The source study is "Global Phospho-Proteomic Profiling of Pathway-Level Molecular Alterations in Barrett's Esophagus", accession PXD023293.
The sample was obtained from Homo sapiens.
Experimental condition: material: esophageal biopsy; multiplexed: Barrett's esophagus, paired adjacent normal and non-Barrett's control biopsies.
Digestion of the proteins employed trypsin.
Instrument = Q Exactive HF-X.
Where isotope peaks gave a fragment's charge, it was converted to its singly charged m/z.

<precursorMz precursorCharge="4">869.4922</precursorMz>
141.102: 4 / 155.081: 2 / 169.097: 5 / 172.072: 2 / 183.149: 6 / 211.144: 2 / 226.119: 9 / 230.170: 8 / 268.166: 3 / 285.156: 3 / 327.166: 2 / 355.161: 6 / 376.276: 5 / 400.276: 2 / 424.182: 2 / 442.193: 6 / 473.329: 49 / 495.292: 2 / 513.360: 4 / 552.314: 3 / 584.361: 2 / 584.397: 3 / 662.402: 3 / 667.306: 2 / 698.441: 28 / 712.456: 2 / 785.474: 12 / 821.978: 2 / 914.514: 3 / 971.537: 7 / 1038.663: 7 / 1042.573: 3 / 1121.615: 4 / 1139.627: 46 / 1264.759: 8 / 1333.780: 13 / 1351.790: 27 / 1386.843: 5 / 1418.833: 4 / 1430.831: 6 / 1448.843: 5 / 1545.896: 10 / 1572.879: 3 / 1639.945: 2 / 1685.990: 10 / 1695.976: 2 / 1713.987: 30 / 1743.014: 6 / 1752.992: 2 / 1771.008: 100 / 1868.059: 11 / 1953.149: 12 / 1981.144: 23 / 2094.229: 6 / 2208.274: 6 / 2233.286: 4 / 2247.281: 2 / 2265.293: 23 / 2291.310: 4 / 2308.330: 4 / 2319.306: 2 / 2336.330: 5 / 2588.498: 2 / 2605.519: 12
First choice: (+229.16)-GLLAQGLRPESPPPAGPLLNGAPAGESPQPK(+229.16) (secure)
PTMs: a TMT 6/10/11-plex tag on the N-terminus and a TMT 6/10/11-plex tag on K31
Molecular formula: C150[13C]8H258N40[15N]2O45
Error: -0.1 ppm
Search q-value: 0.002
Species: Homo sapiens
Order not shown by the fragments: G1-L2, G6-R8, P9-E10, P28-Q29
Fragment annotation:
1771.008	b16
473.329	y2
1139.627	y9
1713.987	b15
698.441	y4
1351.790	b11
1981.144	b18
2265.293	b21
1333.780	b11-H2O
785.474	y5
1953.149	a18
1868.059	b17
1545.896	b13
1685.990	a15
226.119	int PQ
1264.759	b10
230.170	whole tag
971.537	y7
1038.663	b8
355.161	int PAGE
1430.831	b12-H2O
1743.014	a16
2094.229	b19
2208.274	b20
442.193	int ESPQ
183.149	int PL-CO
2336.330	b22
169.097	int PA
1448.843	b12
376.276	y1
1121.615	y9-H2O
2308.330	a22
141.102	int PA-CO
513.360	b3
285.156	int LNG
914.514	y6
1042.573	y8
268.166	int GPL
584.397	b4
400.276	b2
211.144	int PL
821.978	b14++
2319.306	b22-NH3
155.081	int GP
495.292	int PLLNG
1695.976	b15-H2O
172.072	int NG
712.456	b5
584.361	y3-NH3
2247.281	b21-H2O
1752.992	b16-H2O